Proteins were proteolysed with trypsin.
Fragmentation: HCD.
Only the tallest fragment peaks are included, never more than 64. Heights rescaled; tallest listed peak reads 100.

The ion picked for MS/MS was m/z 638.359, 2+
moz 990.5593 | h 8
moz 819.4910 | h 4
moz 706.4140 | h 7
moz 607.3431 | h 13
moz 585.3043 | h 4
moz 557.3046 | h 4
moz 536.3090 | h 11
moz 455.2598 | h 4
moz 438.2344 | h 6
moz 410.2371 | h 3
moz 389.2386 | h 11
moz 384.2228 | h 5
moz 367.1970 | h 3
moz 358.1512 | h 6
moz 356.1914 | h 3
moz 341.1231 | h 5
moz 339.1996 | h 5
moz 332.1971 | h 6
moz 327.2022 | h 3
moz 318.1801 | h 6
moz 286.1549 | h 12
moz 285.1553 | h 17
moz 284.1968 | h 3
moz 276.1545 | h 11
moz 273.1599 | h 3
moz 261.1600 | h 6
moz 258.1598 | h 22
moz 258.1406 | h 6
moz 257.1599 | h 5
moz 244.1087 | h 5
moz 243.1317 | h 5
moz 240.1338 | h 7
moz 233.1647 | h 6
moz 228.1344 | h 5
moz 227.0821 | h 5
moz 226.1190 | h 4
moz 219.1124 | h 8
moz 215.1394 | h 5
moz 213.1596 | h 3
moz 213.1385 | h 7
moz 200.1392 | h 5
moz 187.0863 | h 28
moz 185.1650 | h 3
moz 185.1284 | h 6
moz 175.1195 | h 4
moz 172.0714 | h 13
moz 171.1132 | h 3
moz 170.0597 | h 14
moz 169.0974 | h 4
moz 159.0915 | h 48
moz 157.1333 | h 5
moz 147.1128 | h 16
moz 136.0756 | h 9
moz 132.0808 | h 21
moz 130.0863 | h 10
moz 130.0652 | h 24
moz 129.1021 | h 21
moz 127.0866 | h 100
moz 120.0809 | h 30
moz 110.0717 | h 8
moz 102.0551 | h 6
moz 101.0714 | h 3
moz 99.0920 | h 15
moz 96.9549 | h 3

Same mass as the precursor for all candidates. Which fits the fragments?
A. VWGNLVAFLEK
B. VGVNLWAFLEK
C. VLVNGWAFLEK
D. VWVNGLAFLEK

Which one? A, VWGNLVAFLEK.

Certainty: 0.99
Explained peaks: 159.0915 immonium W | 120.0809 immonium F | 258.1598 a2 | 129.1021 y1-H2O | 285.1553 int GNL | 147.1128 y1 | 607.3431 y5 | 286.1549 b2 | 536.3090 y4 | 276.1545 y2 | 389.2386 y3 | 130.0863 y1-NH3 | 990.5593 y9 | 706.4140 y6 | 318.1801 int VAF | 358.1512 int WGN | 332.1971 int AFL | 102.0551 immonium E | 258.1406 y2-H2O | 384.2228 int GNLV | 819.4910 y7 | 327.2022 int NLV | 284.1968 int LVA